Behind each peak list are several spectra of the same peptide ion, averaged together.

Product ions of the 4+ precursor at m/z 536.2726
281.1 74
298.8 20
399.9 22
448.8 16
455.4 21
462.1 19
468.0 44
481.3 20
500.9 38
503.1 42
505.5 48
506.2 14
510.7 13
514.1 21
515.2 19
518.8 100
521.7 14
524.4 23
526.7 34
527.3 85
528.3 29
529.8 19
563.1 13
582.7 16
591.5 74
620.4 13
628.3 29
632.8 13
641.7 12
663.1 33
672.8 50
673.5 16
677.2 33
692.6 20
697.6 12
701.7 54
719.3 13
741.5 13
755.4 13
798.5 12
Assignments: 563.1 -> y11 2+, 591.5 -> y12 2+ +G, 672.8 -> y13 2+ +Y, 701.7 -> y14 2+ +G, 468.0 -> y14 3+, 628.3 -> b6, 741.5 -> b7 +I, 798.5 -> b8 +G, 500.9 -> b10-H2O 2+, 455.4 -> y9 2+ or y4-H2O
What it could be:
1. NDTLAIIGYGSQGHGQGLNAR [highly likely]
Modified residues: none; Calculated mass: 2141.0614 Da; Explained intensity: 30%; Cleavages seen: 5 of 20; Species: Schizosaccharomyces pombe; Residues the ladder does not order: N1-I6, S11-R21

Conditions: Organism: Schizosaccharomyces pombe. Peptides were fragmented with CID. Fragments were measured at unit resolution, so match them within 0.5 m/z.